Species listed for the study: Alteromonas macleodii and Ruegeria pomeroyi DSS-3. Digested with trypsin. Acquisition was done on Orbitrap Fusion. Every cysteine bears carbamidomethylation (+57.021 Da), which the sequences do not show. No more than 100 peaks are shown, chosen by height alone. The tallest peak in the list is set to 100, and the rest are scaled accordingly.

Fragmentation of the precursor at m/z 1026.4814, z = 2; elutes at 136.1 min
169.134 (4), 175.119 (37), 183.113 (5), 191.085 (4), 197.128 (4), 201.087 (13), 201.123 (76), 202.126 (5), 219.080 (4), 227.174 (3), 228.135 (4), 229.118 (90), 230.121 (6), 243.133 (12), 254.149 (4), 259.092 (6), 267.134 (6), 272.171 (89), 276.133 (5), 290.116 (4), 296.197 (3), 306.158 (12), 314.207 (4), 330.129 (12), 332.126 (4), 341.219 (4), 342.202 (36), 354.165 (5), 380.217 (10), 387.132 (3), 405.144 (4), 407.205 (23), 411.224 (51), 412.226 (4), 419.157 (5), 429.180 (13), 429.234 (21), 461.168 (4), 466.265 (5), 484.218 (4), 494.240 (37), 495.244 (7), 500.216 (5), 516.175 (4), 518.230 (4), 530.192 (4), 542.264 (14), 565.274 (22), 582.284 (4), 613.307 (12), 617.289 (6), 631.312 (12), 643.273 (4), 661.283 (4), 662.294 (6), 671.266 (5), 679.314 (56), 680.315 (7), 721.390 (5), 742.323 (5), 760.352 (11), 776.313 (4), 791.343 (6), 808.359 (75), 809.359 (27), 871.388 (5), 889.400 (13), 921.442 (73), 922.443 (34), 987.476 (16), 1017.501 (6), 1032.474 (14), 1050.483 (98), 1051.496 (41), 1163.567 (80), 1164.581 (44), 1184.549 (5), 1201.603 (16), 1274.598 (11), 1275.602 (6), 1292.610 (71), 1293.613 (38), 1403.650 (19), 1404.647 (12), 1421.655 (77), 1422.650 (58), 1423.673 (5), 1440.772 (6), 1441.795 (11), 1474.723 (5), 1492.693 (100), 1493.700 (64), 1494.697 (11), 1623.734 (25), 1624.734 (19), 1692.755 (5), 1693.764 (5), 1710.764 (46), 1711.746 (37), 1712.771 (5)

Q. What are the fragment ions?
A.
  175.119 y1
  306.158 y2
  407.205 y3
  494.240 y4
  565.274 y5
  679.314 y6
  808.359 y7
  921.442 y8
  1050.483 y9
  1163.567 y10
  582.284 y10++
  1292.610 y11
  1421.655 y12
  1492.693 y13
  1623.734 y14
  1710.764 y15
  229.118 b2
  342.202 b3
  429.234 b4
  631.312 b6
  760.352 b7
  889.400 b8
  662.294 y6-NH3
  1032.474 y9-H2O
  1274.598 y11-H2O
  1403.650 y12-H2O
  1692.755 y15-H2O
  411.224 b4-H2O
  542.264 b5-H2O
  613.307 b6-H2O
  871.388 b8-H2O
  201.123 a2
  314.207 a3
  191.085 int. SM-CO
  201.087 int. AE
  219.080 int. SM
  227.174 int. LL
  243.133 int. EL
  259.092 int. EE
  290.116 int. SMA
  330.129 int. AEE
  332.126 int. MAE
  419.157 int. SMAE
  461.168 int. MAEE
  202.126 a2 iso1
  230.121 b2 iso1
  412.226 b4-H2O iso1
  495.244 y4 iso1
  680.315 y6 iso1
  809.359 y7 iso1
  922.443 y8 iso1
  1275.602 y11-H2O iso1
  1293.613 y11 iso1
  1404.647 y12-H2O iso1
  1422.650 y12 iso1
  1493.700 y13 iso1
  1494.697 y13 iso2
  1624.734 y14 iso1
  1693.764 y15-H2O iso1

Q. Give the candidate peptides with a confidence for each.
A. {"DLLSMAEELEIENASTMR": "99%"}

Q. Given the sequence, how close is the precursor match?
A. With a calculated m/z of 1026.4848, the error comes to -3.3 ppm.